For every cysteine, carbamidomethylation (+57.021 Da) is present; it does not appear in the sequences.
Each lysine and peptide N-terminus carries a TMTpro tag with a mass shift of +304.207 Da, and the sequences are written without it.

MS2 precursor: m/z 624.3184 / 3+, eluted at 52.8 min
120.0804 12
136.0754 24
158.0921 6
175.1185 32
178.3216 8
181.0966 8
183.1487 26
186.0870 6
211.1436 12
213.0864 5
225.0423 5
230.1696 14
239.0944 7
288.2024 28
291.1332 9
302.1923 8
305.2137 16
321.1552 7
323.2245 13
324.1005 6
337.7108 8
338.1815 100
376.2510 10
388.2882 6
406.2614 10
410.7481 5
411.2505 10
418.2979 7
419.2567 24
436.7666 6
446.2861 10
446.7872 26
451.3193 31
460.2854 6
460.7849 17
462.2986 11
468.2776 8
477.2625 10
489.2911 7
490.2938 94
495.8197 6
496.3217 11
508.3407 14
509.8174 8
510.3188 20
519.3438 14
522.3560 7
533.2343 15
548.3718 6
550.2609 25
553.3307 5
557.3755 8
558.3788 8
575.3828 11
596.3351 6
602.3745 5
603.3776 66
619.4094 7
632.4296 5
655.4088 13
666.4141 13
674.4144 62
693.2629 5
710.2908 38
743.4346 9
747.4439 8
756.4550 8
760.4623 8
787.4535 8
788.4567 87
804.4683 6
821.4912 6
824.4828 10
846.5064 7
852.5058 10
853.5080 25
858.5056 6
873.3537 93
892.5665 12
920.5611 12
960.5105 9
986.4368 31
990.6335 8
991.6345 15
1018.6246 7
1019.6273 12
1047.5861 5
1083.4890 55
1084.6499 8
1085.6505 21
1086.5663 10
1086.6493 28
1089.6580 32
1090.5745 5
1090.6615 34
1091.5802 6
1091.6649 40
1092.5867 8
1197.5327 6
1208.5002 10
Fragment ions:
imm(Y) 136.08
y1-NH3 158.09
y1 175.12
int. PL-CO 183.15
int. AN 186.09
int. PL 211.14
int. PD 213.09
whole tag 305.21
y2-NH3 321.16
int. YC 324.10
y2 338.18
b1 419.26
a2 462.30
b2 490.29
y4-NH3 533.23
y4 550.26
a3 575.38
b3 603.38
b4 674.41
y5-NH3 693.26
y5 710.29
a5 760.46
b5 788.46
y6 873.35
y7 986.44
y8 1083.49
y9 1197.53
Interpretation: NALANPLYCPDYR (99%)
Share of listed intensity explained: 51% | Backbone bonds with an ion: 11 of 12 | Observed mass: 1869.933 Da
Probable co-eluting peptide: RFVNVVPTFGK/3 at m/z 624.71, with y1 451.32, y2 508.34, y3 655.41, y4 756.46, b4 821.49, y5 853.51, b5 920.56, b6 1019.63

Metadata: This sample is of Homo sapiens origin. Cells lysed in SDC/SLS phase-transfer buffer, reduced, alkylated, Lys-C/trypsin digested, TMTpro 18-plex labelled, pooled, high-pH reversed-phase fractionated into 8 fractions; nano-LC C18 50 min gradient, Orbitrap Fusion Lumos DDA HCD MS2. The sample: strain: SK-N-BE(2)C; material: cells; medium: DMEM with 10% fetal bovine serum; mixed conditions: Regorafenib vs DMSO vehicle, DHODH shRNA knockdown vs LacZ control; fraction: fraction 7. The enzyme used for digestion was trypsin. The instrument was Orbitrap Fusion Lumos, and the fragmentation method was HCD.